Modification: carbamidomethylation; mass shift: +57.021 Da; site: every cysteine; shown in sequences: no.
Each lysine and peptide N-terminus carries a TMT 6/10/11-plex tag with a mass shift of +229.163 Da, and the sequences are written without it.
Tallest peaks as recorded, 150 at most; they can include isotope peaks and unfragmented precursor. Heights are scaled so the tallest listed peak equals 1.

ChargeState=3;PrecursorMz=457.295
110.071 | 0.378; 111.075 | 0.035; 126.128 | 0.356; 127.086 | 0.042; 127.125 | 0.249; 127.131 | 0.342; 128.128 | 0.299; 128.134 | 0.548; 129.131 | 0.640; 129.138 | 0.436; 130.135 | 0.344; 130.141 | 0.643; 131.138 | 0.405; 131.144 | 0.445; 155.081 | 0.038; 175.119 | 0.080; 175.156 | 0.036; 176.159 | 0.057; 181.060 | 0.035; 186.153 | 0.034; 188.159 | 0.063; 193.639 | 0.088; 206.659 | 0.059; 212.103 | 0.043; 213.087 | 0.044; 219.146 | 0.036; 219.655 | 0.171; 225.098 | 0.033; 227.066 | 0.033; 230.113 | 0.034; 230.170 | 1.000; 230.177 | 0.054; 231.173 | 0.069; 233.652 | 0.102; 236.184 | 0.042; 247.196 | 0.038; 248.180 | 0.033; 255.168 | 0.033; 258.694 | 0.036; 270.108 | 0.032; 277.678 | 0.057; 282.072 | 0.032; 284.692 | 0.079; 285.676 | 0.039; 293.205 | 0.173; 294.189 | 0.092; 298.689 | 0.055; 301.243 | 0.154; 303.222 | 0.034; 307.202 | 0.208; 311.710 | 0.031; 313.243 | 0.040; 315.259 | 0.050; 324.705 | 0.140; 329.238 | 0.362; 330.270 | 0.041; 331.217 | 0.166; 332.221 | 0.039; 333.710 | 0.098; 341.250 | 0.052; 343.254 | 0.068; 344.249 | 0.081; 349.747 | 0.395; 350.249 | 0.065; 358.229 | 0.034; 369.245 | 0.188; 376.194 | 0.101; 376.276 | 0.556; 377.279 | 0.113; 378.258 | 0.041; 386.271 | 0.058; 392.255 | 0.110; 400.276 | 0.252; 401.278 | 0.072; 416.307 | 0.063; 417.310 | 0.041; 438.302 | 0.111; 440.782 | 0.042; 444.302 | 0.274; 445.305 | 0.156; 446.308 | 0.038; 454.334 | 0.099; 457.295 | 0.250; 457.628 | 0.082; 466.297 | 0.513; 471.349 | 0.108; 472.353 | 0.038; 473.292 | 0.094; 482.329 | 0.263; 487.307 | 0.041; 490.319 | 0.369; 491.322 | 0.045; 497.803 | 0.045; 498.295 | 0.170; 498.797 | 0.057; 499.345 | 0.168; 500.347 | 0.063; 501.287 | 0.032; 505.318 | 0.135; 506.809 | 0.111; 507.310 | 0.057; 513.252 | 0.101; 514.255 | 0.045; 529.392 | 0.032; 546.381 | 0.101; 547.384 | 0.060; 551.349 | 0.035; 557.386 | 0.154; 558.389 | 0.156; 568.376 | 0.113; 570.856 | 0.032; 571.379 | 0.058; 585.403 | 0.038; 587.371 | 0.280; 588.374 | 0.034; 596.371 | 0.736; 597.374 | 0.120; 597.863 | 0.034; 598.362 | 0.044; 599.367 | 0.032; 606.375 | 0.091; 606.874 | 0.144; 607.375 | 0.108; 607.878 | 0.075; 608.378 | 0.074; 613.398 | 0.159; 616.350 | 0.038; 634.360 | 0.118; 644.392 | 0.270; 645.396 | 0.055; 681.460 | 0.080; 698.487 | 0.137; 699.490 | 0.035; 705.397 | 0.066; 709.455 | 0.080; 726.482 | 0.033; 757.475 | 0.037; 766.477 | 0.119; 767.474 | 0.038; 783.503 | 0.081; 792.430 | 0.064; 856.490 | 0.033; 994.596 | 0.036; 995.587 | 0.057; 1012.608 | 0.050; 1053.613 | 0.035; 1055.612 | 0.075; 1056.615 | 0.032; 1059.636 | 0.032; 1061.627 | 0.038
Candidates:
  RLNIGPNK (prob. 99%)
PTMs: only the fixed ones
Chemical formula: C55[13C]8H110N16[15N]2O15
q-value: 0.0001
Precursor neutral mass: 1368.863 Da
Residues the ladder does not order: L2-N3
Peaks accounted for: 126.13 (reporter) | 127.13 (reporter) | 127.13 (reporter) | 128.13 (reporter) | 128.13 (reporter) | 129.13 (reporter) | 129.14 (reporter) | 130.14 (reporter) | 130.14 (reporter) | 131.14 (reporter) | 131.14 (reporter) | 193.64 (b1^2) | 230.17 (cleaved tag) | 231.17 (cleaved tag 13C) | 285.68 (y3-NH3^2) | 294.19 (y3^2) | 298.69 (b3-NH3^2) | 307.20 (b3^2) | 376.28 (y1) | 377.28 (y1 13C) | 386.27 (b1) | 392.26 (b5^2) | 440.78 (b6^2) | 457.30 (p^3) | 457.63 (p^3 13C) | 473.29 (y2-NH3) | 482.33 (b2-NH3) | 490.32 (y2) | 491.32 (y2 13C) | 497.80 (b7^2) | 585.40 (a3) | 587.37 (y3) | 588.37 (y3 13C) | 596.37 (b3-NH3) | 597.37 (b3-NH3 13C) | 613.40 (b3) | 644.39 (y4) | 645.40 (y4 13C) | 698.49 (a4) | 699.49 (a4 13C) | 709.46 (b4-NH3) | 726.48 (b4) | 757.48 (y5) | 766.48 (b5-NH3) | 767.47 (b5-NH3 13C) | 783.50 (b5) | 994.60 (b7)

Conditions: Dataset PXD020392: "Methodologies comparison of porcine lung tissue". Species: Sus scrofa domesticus. The proteins were cleaved with trypsin. Data were collected with HCD fragmentation on Orbitrap Fusion Lumos.